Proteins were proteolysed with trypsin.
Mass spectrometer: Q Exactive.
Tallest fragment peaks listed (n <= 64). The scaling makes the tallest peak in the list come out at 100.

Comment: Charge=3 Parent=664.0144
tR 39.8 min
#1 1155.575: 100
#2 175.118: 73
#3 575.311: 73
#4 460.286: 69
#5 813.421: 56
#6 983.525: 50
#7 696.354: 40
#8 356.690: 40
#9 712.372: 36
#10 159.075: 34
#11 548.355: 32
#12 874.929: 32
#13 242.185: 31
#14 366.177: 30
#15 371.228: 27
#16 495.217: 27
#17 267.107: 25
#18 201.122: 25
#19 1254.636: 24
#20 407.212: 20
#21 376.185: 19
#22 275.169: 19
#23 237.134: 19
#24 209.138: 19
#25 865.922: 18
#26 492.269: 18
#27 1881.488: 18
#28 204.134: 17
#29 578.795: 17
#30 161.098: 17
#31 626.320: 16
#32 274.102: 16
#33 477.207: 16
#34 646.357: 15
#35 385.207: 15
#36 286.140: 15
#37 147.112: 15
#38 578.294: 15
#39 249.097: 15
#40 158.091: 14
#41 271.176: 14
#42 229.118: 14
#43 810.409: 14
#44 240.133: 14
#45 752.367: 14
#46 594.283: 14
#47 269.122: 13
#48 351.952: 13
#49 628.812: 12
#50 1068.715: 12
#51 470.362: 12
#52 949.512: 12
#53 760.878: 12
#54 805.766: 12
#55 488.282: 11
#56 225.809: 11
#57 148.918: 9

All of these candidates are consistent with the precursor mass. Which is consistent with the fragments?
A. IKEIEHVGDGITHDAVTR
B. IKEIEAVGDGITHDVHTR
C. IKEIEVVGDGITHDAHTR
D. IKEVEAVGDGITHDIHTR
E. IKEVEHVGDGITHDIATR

Chosen: E (IKEVEHVGDGITHDIATR).

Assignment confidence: 99%
Matched peaks: y1 = 175.118, y4 = 460.286, y5 = 575.311, y6 = 712.372, y6++ = 356.690, y7 = 813.421, y7++ = 407.212, y9 = 983.525, y9++ = 492.269, y11 = 1155.575, y11++ = 578.294, y12 = 1254.636, y13++ = 696.354, y14++ = 760.878, y15++ = 810.409, y16++ = 874.929, y17+++ = 626.320, b2 = 242.185, b3 = 371.228, y1-NH3 = 158.091, y14-NH3++ = 752.367, y16-H2O++ = 865.922, int(EV-CO) = 201.122, int(HV-CO) = 209.138, int(EV) = 229.118, int(HV) = 237.134, int(EH-H2O) = 249.097, int(EH) = 267.107, int(DGI) = 286.140, int(VEH) = 366.177, int(EVEH) = 495.217, y11++ M+1 = 578.795